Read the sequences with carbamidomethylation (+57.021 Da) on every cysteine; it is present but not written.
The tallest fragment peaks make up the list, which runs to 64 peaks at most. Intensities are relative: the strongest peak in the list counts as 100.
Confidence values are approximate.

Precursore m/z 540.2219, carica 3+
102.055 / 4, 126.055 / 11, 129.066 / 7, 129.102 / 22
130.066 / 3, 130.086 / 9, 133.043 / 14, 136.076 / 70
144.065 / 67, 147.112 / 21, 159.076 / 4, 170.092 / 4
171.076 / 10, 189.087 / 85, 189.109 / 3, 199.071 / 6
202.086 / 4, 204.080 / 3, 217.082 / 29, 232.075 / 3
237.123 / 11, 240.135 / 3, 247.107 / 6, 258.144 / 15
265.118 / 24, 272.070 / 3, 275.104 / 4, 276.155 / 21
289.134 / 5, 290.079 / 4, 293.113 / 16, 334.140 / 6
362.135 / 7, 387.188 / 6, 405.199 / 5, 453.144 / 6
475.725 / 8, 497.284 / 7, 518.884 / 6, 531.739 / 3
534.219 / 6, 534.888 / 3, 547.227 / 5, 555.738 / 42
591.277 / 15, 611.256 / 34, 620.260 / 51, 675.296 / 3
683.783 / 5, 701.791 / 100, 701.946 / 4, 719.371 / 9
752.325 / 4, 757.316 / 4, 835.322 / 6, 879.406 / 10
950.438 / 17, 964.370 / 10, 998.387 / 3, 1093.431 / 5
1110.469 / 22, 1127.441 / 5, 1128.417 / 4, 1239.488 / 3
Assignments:
  147.11 y1
  276.16 y2
  405.20 y3
  591.28 y4
  719.37 y5
  879.41 y6
  950.44 y7
  475.73 y7^2
  1110.47 y8
  555.74 y8^2
  620.26 y9^2
  701.79 y10^2
  217.08 b2
  129.10 y1-18
  130.09 y1-17
  258.14 y2-18
  130.07 y2-17^2
  387.19 y3-18
  547.23 y8-17^2
  611.26 y9-18^2
  199.07 b2-18
  362.14 b3-18
  189.09 a2
  534.22 prec-18^3
  204.08 internal CA-28
  232.08 internal CA
  237.12 internal TY-28
  247.11 internal TY-18
  265.12 internal TY
  272.07 internal EC-18
  275.10 internal YE-18
  289.13 internal CK
  290.08 internal EC
  293.11 internal YE
  453.14 internal YEC
  102.06 imm(E)
  133.04 imm(C(cam))
  136.08 imm(Y)
Top candidate: DTYECACKWEEK (99%)
Molecular formula: C68H99N17O25S2
Precursor error: -0.0 ppm
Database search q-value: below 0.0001
Precursor neutral mass: 1617.644 Da

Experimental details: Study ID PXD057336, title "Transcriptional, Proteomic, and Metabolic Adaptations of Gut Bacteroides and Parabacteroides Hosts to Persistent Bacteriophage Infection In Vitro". The digest was prepared with trypsin. Instrument: Orbitrap Exploris 480, HCD.